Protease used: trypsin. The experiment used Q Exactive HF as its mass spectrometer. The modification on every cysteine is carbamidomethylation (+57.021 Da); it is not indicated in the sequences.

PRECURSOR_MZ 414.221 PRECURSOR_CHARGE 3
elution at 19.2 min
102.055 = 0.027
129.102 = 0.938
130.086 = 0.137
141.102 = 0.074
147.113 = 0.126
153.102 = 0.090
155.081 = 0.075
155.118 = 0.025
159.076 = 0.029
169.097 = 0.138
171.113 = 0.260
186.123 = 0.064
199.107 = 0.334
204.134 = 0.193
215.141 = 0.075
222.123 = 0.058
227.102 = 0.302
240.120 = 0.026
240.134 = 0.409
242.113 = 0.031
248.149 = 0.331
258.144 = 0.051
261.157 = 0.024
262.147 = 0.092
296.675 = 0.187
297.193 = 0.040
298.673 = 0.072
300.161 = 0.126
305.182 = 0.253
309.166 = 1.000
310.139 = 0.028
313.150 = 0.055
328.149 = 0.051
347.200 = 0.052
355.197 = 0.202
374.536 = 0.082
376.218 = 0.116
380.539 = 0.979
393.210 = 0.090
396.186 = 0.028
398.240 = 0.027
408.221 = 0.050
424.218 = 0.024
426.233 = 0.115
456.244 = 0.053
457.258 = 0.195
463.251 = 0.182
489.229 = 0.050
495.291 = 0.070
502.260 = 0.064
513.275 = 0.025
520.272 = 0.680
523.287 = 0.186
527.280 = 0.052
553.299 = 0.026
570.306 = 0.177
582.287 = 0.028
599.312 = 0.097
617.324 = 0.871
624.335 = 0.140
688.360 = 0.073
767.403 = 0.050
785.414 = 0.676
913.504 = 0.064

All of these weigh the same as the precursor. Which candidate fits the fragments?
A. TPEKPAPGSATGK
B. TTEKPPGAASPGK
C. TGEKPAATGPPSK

Choice A, TPEKPAPGSATGK. Matches among the b and y ions: 19 for A, 3 for B and 4 for C.

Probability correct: 0.99
Fragment matches:
imm(E) 102.055
y1-H2O+ 129.102
y1-NH3+ 130.086
int(PA-CO) 141.102
y1+ 147.113
int(PG) 155.081
int(SA) 159.076
int(PA) 169.097
a2+ 171.113
y2-H2O+ 186.123
b2+ 199.107
y2+ 204.134
int(PE) 227.102
int(EK-H2O) 240.134
int(PGS) 242.113
int(EK) 258.144
int(KPA) 297.193
y3+ 305.182
y7++ 309.166
b3-H2O+ 310.139
int(APGS) 313.150
b3+ 328.149
int(PEK) 355.197
y4+ 376.218
y12+++ 380.539
y9++ 393.210
precursor-H2O+++ 408.221
b9-H2O++ 424.218
int(EKPA) 426.233
b4+ 456.244
y10++ 457.258
y5+ 463.251
y6-H2O+ 502.260
y6+ 520.272
int(PEKPA) 523.287
b5+ 553.299
y12++ 570.306
y7-H2O+ 599.312
y7+ 617.324
b6+ 624.335
y8+ 688.360
y9-H2O+ 767.403
y9+ 785.414
y10+ 913.504